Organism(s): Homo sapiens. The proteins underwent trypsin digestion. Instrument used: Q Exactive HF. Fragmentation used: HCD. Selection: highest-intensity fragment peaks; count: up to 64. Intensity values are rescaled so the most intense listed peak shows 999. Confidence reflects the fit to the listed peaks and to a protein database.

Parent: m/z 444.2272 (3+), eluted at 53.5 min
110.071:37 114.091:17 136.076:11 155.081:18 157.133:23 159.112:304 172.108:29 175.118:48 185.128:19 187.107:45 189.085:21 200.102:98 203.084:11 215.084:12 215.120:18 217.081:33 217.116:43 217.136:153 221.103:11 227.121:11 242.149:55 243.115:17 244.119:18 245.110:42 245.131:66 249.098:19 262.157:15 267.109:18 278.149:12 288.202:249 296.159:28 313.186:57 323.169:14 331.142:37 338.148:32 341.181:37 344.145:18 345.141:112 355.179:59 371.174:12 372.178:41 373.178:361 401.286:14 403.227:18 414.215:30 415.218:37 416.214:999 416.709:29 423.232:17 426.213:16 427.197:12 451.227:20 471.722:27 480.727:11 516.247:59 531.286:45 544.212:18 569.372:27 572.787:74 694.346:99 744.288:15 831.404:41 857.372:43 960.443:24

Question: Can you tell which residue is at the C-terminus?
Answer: Arginine, symbol R.

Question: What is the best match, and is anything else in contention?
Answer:
  SVLAEHYQDLR 0.99

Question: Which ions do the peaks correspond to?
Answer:
mz,ion
110.071,immonium H
136.076,immonium Y
157.133,internal LA-CO
159.112,a2
175.118,y1
185.128,internal LA
187.107,b2
249.098,internal EH-H2O
267.109,internal EH
288.202,y2
403.227,y3
415.218,y10+++
451.227,internal LAEH
471.722,y7-H2O++
480.727,y7++
516.247,y8++
531.286,y4
544.212,internal HYQD
572.787,y9++
694.346,y5
831.404,y6
960.443,y7